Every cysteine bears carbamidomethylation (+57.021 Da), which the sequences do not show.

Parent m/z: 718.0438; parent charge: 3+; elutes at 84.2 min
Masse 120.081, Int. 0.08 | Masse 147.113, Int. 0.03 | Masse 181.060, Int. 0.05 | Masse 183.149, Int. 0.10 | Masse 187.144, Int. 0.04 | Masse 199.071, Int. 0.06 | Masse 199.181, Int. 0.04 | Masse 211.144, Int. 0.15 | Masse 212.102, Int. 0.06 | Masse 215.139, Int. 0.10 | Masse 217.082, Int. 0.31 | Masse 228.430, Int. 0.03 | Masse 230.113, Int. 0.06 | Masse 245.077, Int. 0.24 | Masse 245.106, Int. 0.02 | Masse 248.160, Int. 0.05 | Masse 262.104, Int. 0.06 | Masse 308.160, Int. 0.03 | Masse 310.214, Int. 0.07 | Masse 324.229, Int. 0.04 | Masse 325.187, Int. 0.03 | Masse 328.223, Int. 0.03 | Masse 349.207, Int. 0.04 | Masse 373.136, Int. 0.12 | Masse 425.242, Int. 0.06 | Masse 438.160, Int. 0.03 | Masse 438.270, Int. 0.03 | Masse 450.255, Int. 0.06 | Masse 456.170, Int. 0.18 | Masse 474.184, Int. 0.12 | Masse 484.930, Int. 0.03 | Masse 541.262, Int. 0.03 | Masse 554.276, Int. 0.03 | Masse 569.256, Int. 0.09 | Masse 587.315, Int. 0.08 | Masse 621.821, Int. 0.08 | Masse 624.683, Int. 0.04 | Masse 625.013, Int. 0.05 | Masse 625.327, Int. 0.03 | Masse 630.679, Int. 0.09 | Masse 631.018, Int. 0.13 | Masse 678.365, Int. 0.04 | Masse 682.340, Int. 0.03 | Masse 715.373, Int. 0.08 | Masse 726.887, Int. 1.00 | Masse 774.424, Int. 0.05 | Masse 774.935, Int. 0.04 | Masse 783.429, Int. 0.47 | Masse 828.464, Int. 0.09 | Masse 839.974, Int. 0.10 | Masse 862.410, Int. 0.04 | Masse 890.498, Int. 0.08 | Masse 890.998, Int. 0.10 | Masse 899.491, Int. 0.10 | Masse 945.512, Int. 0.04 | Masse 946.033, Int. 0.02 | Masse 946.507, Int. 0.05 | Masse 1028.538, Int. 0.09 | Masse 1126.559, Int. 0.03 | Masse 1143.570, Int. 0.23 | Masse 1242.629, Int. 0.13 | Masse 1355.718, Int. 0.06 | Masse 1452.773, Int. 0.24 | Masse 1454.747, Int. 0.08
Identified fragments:
147.113	y1 +K
248.160	y2 +T
349.207	y3 +T
450.255	y4 +T
587.315	y5 +H
715.373	y6 +Q
828.464	y7 +L
899.491	y8 +A
1028.538	y9 +E
1143.570	y10 +D
1242.629	y11 +V
621.821	y11(2+)
1355.718	y12 +L
678.365	y12(2+)
1452.773	y13 +P
726.887	y13(2+)
783.429	y14(2+) +L
839.974	y15(2+) +I
890.498	y16(2+) +T
245.077	b2 +DE
373.136	b3 +Q
474.184	b4 +T
774.424	y14-18(2+)
945.512	y17-18(2+)
456.170	b4-18
569.256	b5-18
682.340	b6-18
217.082	a2
183.149	int. LP-28
187.144	int. TI-28
211.144	int. LP
212.102	int. QT-18
215.139	int. TI
230.113	int. QT
310.214	int. PLV
324.229	int. ILP
328.223	int. TIL
425.242	int. PLVD
890.998	y16(2+) iso1
Match: DEQTILPLVDEALQHTTTK
Confidence: 0.99
Modifications: none
Share of listed intensity explained: 81%
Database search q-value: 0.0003
Observed mass: 2151.110 Da
Stretches of unproven order: D1-E2

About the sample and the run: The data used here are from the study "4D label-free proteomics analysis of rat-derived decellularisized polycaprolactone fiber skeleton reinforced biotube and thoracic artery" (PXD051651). Sample from Rattus norvegicus. Conditions of this sample: material: decellularized polycaprolactone fiber reinforced biotube. The digesting enzyme was trypsin. Note that the data were acquired on Orbitrap Fusion with HCD fragmentation.